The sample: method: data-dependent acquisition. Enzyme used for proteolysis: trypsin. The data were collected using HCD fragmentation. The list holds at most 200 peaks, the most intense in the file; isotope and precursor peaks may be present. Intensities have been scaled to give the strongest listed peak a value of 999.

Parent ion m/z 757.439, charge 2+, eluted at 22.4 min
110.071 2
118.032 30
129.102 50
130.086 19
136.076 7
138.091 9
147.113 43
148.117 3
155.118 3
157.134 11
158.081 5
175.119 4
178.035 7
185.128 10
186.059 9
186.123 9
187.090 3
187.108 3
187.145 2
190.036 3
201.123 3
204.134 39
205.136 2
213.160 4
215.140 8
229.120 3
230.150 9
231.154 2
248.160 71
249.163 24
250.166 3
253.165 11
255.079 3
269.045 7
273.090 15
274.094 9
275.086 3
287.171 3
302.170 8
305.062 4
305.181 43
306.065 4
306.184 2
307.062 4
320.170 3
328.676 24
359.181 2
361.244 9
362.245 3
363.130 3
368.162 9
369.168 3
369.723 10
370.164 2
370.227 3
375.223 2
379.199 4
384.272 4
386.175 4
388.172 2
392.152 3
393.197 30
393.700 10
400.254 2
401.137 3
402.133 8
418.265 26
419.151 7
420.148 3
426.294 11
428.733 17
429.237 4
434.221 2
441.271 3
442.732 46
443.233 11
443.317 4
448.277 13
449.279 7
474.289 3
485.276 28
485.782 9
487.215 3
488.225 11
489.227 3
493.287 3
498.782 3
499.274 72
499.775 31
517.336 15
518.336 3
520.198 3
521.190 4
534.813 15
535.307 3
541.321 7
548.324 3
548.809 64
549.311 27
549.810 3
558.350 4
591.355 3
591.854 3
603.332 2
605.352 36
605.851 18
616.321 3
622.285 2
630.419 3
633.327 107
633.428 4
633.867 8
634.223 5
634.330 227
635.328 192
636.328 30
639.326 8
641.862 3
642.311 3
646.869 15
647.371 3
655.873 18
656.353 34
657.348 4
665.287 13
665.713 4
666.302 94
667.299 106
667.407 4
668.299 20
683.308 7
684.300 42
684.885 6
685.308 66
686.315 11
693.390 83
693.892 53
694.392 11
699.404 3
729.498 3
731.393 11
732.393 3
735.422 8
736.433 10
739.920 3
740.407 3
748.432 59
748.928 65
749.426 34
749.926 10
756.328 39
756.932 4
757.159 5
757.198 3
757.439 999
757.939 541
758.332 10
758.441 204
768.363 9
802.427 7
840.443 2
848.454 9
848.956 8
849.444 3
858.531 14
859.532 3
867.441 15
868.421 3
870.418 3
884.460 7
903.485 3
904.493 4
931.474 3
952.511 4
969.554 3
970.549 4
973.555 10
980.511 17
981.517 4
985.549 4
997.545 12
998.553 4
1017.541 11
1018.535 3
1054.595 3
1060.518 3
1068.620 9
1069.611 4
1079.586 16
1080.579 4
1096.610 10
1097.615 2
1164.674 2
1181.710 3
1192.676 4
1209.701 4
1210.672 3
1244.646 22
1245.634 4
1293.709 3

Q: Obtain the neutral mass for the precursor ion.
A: In daltons, 1512.863, from (m/z − 1.00728) × 2.

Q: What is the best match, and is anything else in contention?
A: IRRDDEVIVLTGK [high]

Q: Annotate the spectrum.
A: y1 147.113, y2 204.134, y3 305.181, y4 418.265, y5 517.336, y6 630.419, y8 858.531, y9 973.555, b3 426.294, b4 541.321, b5 656.353, b6²⁺ 393.197, b7 884.460, b7²⁺ 442.732, b8 997.545, b8²⁺ 499.274, b9 1096.610, b9²⁺ 548.809, b10 1209.701, b10²⁺ 605.352, b11²⁺ 655.873, y1-H2O 129.102, y1-NH3 130.086, y2-H2O 186.123, y2-NH3 187.108, y3-H2O 287.171, y4-H2O 400.254, b2-NH3 253.165, b5-NH3 639.326, b6-NH3 768.363, b7-NH3²⁺ 434.221, b8-NH3 980.511, b9-NH3 1079.586, b10-NH3 1192.676, b11-NH3 1293.709, b11-H2O²⁺ 646.869, a9 1068.620, prec-H2O²⁺ 748.432, prec-NH3²⁺ 748.928, prec²⁺ 757.439, int(EVIV) 441.271, y1 13C 148.117, y2 13C 205.136, y3 13C 306.184, b6²⁺ 13C 393.700, b7²⁺ 13C 443.233, b8²⁺ 13C 499.775, y5 13C 518.336, b9²⁺ 13C 549.311, b9²⁺ 13C2 549.810, b10²⁺ 13C 605.851, b11-H2O²⁺ 13C 647.371, prec-NH3²⁺ 13C 749.426, prec-NH3²⁺ 13C2 749.926, prec²⁺ 13C 757.939, prec²⁺ 13C2 758.441, y8 13C 859.532, b8-NH3 13C 981.517, b8 13C 998.553, b9 13C 1097.615

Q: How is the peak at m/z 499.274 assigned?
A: m/z 499.274: b8²⁺, the first 8 residues (IRRDDEVI), charge 2+.